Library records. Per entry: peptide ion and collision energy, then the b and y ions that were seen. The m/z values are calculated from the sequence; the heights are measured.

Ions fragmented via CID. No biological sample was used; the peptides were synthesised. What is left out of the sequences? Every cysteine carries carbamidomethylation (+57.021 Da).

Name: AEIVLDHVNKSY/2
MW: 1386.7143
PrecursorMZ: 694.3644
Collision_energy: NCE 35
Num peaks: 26
201.0870 5 b2
269.1132 10 y2
314.1711 21 b3
397.2082 9 y3
413.2395 18 b4
488.2484 3 y8++
496.2640 2 b9++
511.2511 15 y4
526.3235 7 b5
537.7825 27 y9++
560.3115 15 b10++
594.3246 83 y10++
603.8275 100 b11++
610.3195 9 y5
641.3505 7 b6
658.8459 5 y11++
747.3784 31 y6
778.4094 13 b7
862.4053 29 y7
877.4778 33 b8
975.4894 34 y8
991.5208 40 b9
1074.5579 19 y9
1119.6157 33 b10
1187.6418 6 y10
1206.6477 1 b11

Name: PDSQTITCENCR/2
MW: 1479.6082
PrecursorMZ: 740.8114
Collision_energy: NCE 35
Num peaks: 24
213.0870 2 b2
300.1190 8 b3
335.1496 4 y2
420.1604 2 y6++
428.1776 18 b4
449.1925 15 y3
476.7024 3 y7++
527.2263 6 y8++
529.2253 8 b5
578.2351 18 y4
591.2555 10 y9++
634.7715 11 y10++
642.3093 24 b6
692.2850 14 y11++
839.3135 100 y6
903.3876 3 b8
952.3975 38 y7
1032.4303 7 b9
1053.4452 32 y8
1146.4731 1 b10
1181.5038 7 y9
1268.5358 10 y10
1306.5038 2 b11
1383.5627 3 y11

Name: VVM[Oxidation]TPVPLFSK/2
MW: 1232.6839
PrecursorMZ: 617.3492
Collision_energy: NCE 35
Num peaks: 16
199.1441 6 b2
234.1448 6 y2
346.1795 30 b3
381.2133 9 y3
447.2272 34 b4
518.2808 83 y9++
544.2800 2 b5
567.8150 15 y10++
591.3501 49 y5
643.3484 15 b6
787.4713 100 y7
853.4852 6 b8
888.5189 68 y8
1000.5536 11 b9
1035.5543 32 y9
1087.5856 4 b10

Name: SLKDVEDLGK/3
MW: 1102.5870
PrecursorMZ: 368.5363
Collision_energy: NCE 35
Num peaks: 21
147.1128 1 y1
201.1234 28 b2
204.1343 17 y2
216.6263 7 y4++
272.1605 4 b5++
281.1476 2 y5++
317.2183 20 y3
330.6818 2 y6++
336.6818 50 b6++
394.1953 15 b7++
432.2453 75 y4
444.2453 14 b4
450.7373 4 b8++
452.2427 100 y8++
479.2480 2 b9++
508.7848 7 y9++
543.3137 22 b5
561.2878 12 y5
672.3563 5 b6
775.3832 2 y7
787.3832 4 b7

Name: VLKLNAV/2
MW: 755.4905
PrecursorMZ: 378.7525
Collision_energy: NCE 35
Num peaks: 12
118.0863 6 y1
189.1234 4 y2
213.1598 32 b2
303.1663 1 y3
320.2130 7 b6++
341.2547 2 b3
416.2504 4 y4
454.3388 1 b4
544.3453 100 y5
568.3817 5 b5
639.4188 30 b6
657.4294 17 y6

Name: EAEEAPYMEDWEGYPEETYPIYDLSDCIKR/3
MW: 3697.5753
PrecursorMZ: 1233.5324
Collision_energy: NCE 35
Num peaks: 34
530.2093 3 b5
576.3286 3 y4
585.2846 1 y9++
690.3530 16 y11++
691.3556 5 y5
771.8847 3 y12++
778.3876 3 y6
822.4085 4 y13++
886.9298 4 y14++
891.4717 4 y7
921.3658 2 b8
951.4511 2 y15++
999.9775 26 y16++
1006.4986 4 y8
1050.4084 2 b9
1081.5092 17 y17++
1110.0199 21 y18++
1165.4354 3 b10
1169.5619 4 y9
1174.5411 4 y19++
1267.5808 10 y20++
1325.0944 11 y21++
1351.5148 1 b11
1379.6987 7 y11
1389.6156 12 y22++
1455.1359 9 y23++
1480.5573 2 b12
1536.6675 4 y24++
1537.5787 4 b13
1585.1938 100 y25++
1620.7124 14 y26++
1685.2338 6 y27++
1700.6421 8 b14
1749.7550 1 y28++

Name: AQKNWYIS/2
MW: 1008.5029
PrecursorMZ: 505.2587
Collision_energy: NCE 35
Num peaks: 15
200.1030 9 b2
219.1339 13 y2
328.1979 3 b3
382.1973 13 y3
396.1954 17 b6++
405.7109 1 y6++
442.2408 3 b4
452.7374 100 b7++
469.7402 7 y7++
568.2766 2 y4
628.3202 10 b5
682.3195 3 y5
791.3835 40 b6
810.4145 26 y6
904.4676 6 b7

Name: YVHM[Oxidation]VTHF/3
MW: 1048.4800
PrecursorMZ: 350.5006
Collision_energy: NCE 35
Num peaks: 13
166.0863 9 y1
263.1390 5 b2
274.1203 2 b4++
303.1452 2 y2
323.6545 19 b5++
325.6520 8 y5++
394.1814 69 y6++
400.1979 7 b3
404.1928 6 y3
442.7078 11 b7++
443.7156 100 y7++
503.2613 6 y4
650.2966 3 y5

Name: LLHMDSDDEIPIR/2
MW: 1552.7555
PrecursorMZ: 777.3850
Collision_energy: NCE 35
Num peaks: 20
364.2343 10 b3
385.2558 16 y3
495.2748 3 b4
498.3398 8 y4
610.3018 5 b5
627.3824 8 y5
664.3010 100 y11++
697.3338 2 b6
720.8430 7 y12++
742.4094 6 y6
812.3607 4 b7
857.4363 3 y7
927.3876 5 b8
944.4683 11 y8
1056.4303 8 b9
1059.4952 26 y9
1169.5143 19 b10
1190.5358 24 y10
1327.5947 3 y11
1379.6511 1 b12

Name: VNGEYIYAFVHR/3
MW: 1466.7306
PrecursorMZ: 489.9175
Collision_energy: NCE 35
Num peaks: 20
175.1190 2 y1
214.1186 11 b2
271.1401 2 b3
279.6610 2 y4++
312.1779 4 y2
315.1795 2 y5++
396.7112 11 y6++
400.1827 7 b4
411.2463 7 y3
453.2532 17 y7++
534.7849 46 y8++
558.3147 7 y4
599.3062 23 y9++
627.8170 100 y10++
629.3518 5 y5
647.3168 2 b11++
676.3301 41 b6
684.8384 71 y11++
792.4152 3 y6
839.3934 2 b7